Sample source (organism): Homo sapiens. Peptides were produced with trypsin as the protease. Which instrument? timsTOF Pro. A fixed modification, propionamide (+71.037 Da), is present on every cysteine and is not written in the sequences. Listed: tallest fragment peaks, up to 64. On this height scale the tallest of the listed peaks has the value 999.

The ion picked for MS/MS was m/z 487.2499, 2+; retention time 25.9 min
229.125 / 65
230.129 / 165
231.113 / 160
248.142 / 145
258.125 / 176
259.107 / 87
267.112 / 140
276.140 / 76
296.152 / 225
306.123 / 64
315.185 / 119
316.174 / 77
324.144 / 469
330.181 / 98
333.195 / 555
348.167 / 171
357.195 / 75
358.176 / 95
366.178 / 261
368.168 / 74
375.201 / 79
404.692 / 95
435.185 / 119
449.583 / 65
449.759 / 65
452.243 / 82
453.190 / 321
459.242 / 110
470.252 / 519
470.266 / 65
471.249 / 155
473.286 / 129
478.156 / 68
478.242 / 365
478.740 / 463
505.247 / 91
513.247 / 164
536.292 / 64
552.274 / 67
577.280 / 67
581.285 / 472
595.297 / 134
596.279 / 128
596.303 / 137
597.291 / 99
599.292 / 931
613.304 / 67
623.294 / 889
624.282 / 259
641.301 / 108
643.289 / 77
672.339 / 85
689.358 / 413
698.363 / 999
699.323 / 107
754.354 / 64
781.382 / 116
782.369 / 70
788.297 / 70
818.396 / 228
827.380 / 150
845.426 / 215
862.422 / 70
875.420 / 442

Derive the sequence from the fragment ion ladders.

At charge 2+, a precursor m/z of 487.2499 gives a neutral mass of 972.485 Da.

y series, read from the C-terminus, starting from water plus a proton (19.018):
y2 333.195: +314.177 = perhaps K + W (order unknown)
y3 470.252: +137.057 = H
y4 599.292: +129.040 = E
y5 698.363: +99.071 = V
y6 845.426: +147.063 = F
Gap from the last y ion to MH+: 128.07 = Q

b series | from N-terminus | start H+ (1.007):
b ion 375.201: +374.194 = a stretch of undetermined residues
b ion 641.301: +266.100 = perhaps E + H (order unknown)
b ion 827.380: +186.079 = W
MH+ minus water minus the last b ion: 128.10 = K

The matched peptide is QFVEHWK, calculated mass 972.482 Da.

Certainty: 0.99
Labelled peaks: 248.142 [a2] | 258.125 [b2-H2O] | 259.107 [b2-NH3] | 296.152 [HW-CO internal] | 324.144 [HW internal] | 333.195 [y2] | 348.167 [VEH-H2O internal] | 357.195 [b3-H2O] | 358.176 [b3-NH3] | 366.178 [VEH internal] | 375.201 [b3] | 453.190 [EHW internal] | 470.252 [y3] | 478.242 [precursor-H2O++] | 478.740 [precursor-NH3++] | 513.247 [FVEH internal] | 581.285 [y4-H2O] | 599.292 [y4] | 613.304 [a5] | 623.294 [b5-H2O] | 624.282 [b5-NH3] | 641.301 [b5] | 698.363 [y5] | 827.380 [b6] | 845.426 [y6]